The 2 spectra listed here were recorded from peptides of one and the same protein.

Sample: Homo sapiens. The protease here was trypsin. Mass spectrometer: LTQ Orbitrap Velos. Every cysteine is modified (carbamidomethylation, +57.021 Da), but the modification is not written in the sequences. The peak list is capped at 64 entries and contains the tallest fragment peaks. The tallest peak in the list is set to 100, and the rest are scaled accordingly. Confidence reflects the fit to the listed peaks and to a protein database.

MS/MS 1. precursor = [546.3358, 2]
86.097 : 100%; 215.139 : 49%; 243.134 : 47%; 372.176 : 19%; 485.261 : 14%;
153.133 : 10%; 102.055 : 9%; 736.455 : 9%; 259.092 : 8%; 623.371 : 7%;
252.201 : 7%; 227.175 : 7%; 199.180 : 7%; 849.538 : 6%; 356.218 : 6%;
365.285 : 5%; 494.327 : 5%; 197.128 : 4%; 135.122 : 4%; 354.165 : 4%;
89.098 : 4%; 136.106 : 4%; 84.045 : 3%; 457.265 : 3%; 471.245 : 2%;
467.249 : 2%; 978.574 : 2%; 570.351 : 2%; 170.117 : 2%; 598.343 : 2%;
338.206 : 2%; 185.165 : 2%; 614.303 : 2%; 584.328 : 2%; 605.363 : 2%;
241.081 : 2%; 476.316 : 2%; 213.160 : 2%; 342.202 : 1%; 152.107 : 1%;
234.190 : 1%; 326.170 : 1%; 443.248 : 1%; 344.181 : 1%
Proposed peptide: LEILEELVK[Label:13C(6)]
Probability correct: 99%
Next best: none
Labelled peaks:
86.10: L/I immonium
215.14: a2
243.13: b2
372.18: internal-LEE
485.26: internal-EILE
153.13: y1
102.06: E immonium
736.46: y6
259.09: internal-EE
623.37: y5
252.20: y2
227.18: internal-IL
199.18: internal-IL-CO
849.54: y7
356.22: b3
365.29: y3
494.33: y4
135.12: y1-H2O
354.17: internal-LEE-H2O
136.11: y1-NH3
84.05: E-H2O immonium
471.25: internal-EELV
978.57: y8
570.35: a5
598.34: b5
338.21: b3-H2O
185.17: internal-LV-CO
605.36: y5-H2O
241.08: internal-EE-H2O
476.32: y4-H2O
213.16: internal-LV
342.20: internal-ELV
234.19: y2-H2O

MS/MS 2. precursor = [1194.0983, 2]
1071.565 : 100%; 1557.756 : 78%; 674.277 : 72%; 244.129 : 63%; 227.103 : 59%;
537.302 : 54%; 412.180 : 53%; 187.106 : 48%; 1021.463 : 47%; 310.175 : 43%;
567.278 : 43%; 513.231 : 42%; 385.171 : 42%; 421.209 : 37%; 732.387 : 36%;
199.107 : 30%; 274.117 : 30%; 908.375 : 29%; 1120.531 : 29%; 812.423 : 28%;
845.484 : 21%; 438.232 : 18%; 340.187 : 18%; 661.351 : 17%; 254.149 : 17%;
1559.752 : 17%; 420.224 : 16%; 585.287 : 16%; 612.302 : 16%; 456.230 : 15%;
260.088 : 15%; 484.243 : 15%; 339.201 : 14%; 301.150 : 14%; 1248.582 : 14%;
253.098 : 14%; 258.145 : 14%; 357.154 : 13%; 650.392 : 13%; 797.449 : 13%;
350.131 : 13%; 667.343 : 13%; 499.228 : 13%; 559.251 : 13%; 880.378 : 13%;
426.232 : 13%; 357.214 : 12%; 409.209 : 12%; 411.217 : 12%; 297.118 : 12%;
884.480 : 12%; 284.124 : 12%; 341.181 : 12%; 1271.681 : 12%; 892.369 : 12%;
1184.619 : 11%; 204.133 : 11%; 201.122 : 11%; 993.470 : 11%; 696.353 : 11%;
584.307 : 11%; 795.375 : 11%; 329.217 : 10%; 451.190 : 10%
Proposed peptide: SVGLSWTVPEGQFDSFIVQYK
Probability correct: 99%
Next best: none
Labelled peaks:
1557.76: y13
674.28: internal-PEGQFD
244.13: b3
537.30: y4
412.18: internal-PEGQ
187.11: b2
310.18: y2
421.21: y3-NH3
812.42: b8-H2O
438.23: y3
420.22: y3-H2O
612.30: b6-H2O
339.20: b4-H2O
258.15: internal-GLS
650.39: y5
797.45: y6
350.13: internal-FDS
559.25: internal-PEGQF
426.23: b5-H2O
357.21: b4
884.48: y7
284.12: internal-PEG
329.22: a4

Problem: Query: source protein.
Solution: Tenascin-X (TNXB, P22105).